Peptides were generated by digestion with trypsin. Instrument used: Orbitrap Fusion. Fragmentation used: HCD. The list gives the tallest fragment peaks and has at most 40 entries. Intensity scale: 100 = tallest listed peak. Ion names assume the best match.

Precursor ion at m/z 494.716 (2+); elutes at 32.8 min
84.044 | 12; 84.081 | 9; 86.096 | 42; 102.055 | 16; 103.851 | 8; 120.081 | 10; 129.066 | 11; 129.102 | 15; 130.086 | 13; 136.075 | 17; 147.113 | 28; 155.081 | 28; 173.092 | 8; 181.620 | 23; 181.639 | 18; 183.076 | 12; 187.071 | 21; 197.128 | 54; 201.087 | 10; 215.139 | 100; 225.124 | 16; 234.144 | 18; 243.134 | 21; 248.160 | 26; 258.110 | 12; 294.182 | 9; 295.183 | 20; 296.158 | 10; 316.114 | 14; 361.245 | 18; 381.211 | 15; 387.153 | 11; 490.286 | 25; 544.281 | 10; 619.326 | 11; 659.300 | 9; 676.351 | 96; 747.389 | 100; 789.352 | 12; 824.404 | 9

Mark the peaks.
ion	m/z
y1	147.113
y2	234.144
y3	381.211
y4	544.281
y5	659.300
b2	201.087
y1-18	129.102
y1-17	130.086
b2-18	183.076
a1	102.055
a2	173.092
immonium E-18	84.044
immonium K-17	84.081
immonium F	120.081
immonium Y	136.075

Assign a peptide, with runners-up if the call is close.
EAEDYFSK - 99%

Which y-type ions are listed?
y1, y2, y3, y4 and y5.